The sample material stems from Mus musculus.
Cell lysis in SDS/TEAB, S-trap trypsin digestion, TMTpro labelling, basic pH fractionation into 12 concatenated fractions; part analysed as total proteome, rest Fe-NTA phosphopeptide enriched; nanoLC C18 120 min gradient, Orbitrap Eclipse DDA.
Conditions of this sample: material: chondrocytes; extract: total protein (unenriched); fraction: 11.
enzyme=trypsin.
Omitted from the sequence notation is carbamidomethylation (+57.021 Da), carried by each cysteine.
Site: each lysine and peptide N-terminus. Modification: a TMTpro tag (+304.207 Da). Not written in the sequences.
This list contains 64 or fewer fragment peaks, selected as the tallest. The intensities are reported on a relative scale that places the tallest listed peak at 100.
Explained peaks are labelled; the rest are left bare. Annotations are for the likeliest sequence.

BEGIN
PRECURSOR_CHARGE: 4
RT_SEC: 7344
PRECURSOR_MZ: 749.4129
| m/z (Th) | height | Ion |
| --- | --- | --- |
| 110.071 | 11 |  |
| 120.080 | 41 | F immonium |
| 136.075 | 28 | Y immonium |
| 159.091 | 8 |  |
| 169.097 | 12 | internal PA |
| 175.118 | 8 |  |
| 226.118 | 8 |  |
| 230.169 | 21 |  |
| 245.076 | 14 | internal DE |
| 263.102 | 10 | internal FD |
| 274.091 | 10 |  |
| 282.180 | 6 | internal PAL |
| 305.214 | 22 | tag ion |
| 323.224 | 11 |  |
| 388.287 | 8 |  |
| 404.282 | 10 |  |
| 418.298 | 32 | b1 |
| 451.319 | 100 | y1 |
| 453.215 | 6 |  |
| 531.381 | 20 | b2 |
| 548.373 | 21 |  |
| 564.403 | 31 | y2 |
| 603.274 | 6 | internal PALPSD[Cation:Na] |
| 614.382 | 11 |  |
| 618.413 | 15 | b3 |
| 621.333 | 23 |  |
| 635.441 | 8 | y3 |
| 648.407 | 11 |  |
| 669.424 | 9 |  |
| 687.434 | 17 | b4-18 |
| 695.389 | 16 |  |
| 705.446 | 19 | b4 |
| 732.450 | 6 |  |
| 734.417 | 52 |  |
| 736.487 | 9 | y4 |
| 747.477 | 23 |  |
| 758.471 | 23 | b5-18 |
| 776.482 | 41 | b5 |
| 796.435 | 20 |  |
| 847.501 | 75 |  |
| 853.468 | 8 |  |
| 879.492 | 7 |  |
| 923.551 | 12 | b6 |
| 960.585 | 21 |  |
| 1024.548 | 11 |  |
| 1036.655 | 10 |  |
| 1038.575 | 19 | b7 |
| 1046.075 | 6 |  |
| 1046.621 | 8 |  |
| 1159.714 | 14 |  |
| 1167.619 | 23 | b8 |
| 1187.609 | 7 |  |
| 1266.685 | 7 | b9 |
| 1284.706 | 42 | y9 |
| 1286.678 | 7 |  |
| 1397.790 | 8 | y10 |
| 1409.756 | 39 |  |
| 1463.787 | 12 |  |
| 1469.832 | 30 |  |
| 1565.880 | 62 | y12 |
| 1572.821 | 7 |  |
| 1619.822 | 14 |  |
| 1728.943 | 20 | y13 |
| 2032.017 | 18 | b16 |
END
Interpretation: LLSSAFDEVYPALPSDVQTAIK and a sodium ion in place of a proton (+21.982 Da), position not fixed by the fragments
Estimated probability: 90%
Other candidates: n/a
Protein: Importin-5 (Ipo5, Q8BKC5); Precursor neutral mass: 2993.622 Da